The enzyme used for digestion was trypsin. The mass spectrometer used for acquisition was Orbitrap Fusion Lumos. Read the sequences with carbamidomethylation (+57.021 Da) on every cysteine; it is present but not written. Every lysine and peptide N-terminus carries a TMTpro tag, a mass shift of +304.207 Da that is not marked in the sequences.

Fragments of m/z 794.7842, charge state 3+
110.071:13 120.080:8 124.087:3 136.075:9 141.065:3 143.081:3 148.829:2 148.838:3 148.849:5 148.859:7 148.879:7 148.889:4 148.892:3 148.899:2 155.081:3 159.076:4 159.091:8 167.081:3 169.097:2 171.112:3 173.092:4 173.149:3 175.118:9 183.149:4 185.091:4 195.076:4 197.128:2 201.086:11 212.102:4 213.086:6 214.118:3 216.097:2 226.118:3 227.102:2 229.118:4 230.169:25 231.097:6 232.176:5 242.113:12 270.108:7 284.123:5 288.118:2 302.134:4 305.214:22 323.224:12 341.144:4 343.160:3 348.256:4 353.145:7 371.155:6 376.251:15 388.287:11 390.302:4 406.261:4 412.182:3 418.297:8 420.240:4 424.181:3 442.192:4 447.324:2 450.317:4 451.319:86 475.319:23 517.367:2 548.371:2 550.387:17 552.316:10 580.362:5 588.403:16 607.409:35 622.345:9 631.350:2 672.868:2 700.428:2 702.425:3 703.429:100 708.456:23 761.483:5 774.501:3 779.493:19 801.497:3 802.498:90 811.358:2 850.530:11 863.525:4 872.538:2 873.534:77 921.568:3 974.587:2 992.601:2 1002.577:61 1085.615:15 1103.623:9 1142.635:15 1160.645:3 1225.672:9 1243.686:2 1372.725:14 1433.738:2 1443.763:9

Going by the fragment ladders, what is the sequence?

Neutral mass 2381.331 Da (precursor m/z 794.7842, 3+).

In the y series, reading runs from the C-terminus and begins at water plus a proton (19.018):
y1 451.319: +432.301 = K(+304.21)
y2 550.387: +99.068 = V
y3 607.409: +57.022 = G
y4 708.456: +101.047 = T
y5 779.493: +71.037 = A
y6 850.530: +71.037 = A
y7 921.568: +71.038 = A
y8 992.601: +71.033 = A
From the last y ion to the whole peptide (MH+): 1389.74 = a gap of unknown composition

b-ion ladder, read starting at the N-terminus, from a single proton (1.007):
b1 376.251: +375.244 = A with the terminal +304.21
b2 475.319: +99.068 = V
b3 588.403: +113.084 = L/I
b4 703.429: +115.026 = D
b5 802.498: +99.069 = V
b6 873.534: +71.036 = A
b7 1002.577: +129.043 = E
b8 1103.623: +101.046 = T
b9 1160.645: +57.022 = G

b 1160.645 plus y 992.601 differs from the neutral mass plus two protons by 230.10 = perhaps E + T, or M + V (order unknown)

So far the sequence reads AVLDVAETG<230.10>AAAATGVK, with masses in place of the unread parts. Any L could be I.

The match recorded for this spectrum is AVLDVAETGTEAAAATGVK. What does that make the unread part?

230.10 = TE (calculated 230.090)
Calculated mass 2381.330 Da; observed 2381.331 Da.

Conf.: 0.99
Ions assigned: 141.065 TG-H2O internal; 143.081 AA internal; 155.081 AT-H2O internal; 159.076 TG internal; 171.112 VA internal; 173.092 AT internal; 201.086 AE internal; 213.086 ET-H2O internal; 214.118 AAA internal; 229.118 LD internal; 231.097 ET internal; 270.108 ETG-H2O internal; 284.123 AET-H2O internal; 288.118 ETG internal; 302.134 AET internal; 305.214 tag ion; 343.160 EAAA internal; 348.256 a1; 376.251 b1; 447.324 a2; 451.319 y1; 475.319 b2; 550.387 y2; 552.316 y9-H2O++; 588.403 b3; 607.409 y3; 631.350 y11-H2O++; 703.429 b4; 708.456 y4; 761.483 y5-H2O; 774.501 a5; 779.493 y5; 802.498 b5; 850.530 y6; 873.534 b6; 921.568 y7; 974.587 y8-H2O; 992.601 y8; 1002.577 b7; 1085.615 b8-H2O; 1103.623 b8; 1142.635 b9-H2O; 1160.645 b9; 1243.686 b10-H2O; 1372.725 b11-H2O; 1443.763 b12-H2O